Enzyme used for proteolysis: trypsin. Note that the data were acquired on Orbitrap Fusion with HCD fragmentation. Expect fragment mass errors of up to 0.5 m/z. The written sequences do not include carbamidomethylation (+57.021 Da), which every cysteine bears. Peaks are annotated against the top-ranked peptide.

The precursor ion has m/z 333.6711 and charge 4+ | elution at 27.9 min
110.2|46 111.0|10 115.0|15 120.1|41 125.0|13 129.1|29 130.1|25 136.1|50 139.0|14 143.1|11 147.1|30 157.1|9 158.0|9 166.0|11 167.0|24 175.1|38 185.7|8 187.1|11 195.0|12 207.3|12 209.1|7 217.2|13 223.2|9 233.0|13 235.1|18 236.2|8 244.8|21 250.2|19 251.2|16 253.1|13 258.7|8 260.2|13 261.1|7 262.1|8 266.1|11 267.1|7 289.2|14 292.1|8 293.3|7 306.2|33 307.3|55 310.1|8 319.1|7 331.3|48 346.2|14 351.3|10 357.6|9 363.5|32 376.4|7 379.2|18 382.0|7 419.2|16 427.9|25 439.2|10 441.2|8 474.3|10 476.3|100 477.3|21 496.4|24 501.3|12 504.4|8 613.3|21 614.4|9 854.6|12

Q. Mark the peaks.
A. imm H = 110.2; y1-H2O = 157.1; y1 = 175.1; y2-NH3 = 289.2; y2 = 306.2; y5++ = 307.3; y9+++ = 331.3; b7-H2O++ = 351.3; y6++ or y10+++ = 363.5; y3 = 419.2; y8++ = 427.9; y4 = 476.3; y4 iso1 = 477.3; y9++ = 496.4; y5 = 613.3; y5 iso1 = 614.4; y8 = 854.6

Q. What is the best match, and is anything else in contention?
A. NEPHGALHGLMR
Confidence in the match: 99%
Also possible: none close

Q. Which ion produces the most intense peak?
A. m/z 476.3 is assigned as y4, that is, the last 4 residues (GLMR), charge 1+.